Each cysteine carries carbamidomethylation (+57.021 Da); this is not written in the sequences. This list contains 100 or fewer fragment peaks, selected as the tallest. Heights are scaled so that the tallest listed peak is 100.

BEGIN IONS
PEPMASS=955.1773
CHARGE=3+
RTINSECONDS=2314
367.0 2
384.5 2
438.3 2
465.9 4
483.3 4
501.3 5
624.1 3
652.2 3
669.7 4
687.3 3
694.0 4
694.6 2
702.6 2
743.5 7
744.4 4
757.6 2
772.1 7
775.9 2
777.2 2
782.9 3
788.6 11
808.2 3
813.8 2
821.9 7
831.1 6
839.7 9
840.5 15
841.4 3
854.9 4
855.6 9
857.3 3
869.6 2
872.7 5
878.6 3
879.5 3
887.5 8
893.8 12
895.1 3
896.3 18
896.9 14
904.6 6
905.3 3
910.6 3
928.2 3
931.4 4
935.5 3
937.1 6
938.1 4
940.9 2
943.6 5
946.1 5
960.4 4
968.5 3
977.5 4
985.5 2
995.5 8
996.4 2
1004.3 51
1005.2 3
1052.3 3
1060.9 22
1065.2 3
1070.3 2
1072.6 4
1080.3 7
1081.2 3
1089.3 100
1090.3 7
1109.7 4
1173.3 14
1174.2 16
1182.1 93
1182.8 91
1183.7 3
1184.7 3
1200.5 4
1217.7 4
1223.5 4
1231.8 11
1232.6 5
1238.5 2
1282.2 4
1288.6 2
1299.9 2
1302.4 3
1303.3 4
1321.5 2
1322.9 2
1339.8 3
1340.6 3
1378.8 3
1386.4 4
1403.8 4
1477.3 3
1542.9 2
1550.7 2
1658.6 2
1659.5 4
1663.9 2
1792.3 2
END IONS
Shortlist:
* ANDTVWGLAQQHGVSVQSIEKLNQIK	confident, 99%
Mods: none
Error: +3.9 ppm
Intensity explained: 51%
Backbone bonds with an ion: 12 of 25
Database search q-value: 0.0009
Organism: Lactiplantibacillus plantarum
Measured neutral mass: 2862.510 Da
Order not shown by the fragments: A1-N2, G7-L8, A9-Q10, G13-V16, I19-K26
Fragment matches:
ion	m/z
b5	501.3
b6	687.3
y14^2+	772.1
y21^3+ or b22^3+	788.6
y15^2+ or b8-17	840.5
y7-17 or y23^3+	855.6
b8	857.3
y24^3+	893.8
b17^2+	896.9
y16^2+	904.6
y8	985.5
y18^2+	1004.3
y19^2+ or b20^2+	1060.9
y9	1072.6
y20^2+	1089.3
y21-18^2+ or b22-17^2+	1173.3
y21^2+ or b22^2+	1182.1
b11	1184.7
y22^2+	1231.8
y23^2+	1282.2
b12	1321.5
y24^2+	1339.8
y14	1542.9
b16	1663.9

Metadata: Taxon: Lactiplantibacillus plantarum WCFS1. Sample details: strain: WCFS1; material: culture supernatant proteins; medium: chemically defined medium; extract: TCA precipitation, SDS-PAGE gel slices; genotype: lgt deletion mutant; fraction: gel slice 5. Digestion protease: trypsin. The peptide ions were fragmented by CID; the mass spectrometer was LTQ Orbitrap. Low-resolution MS/MS; allow 0.5 m/z on fragment masses.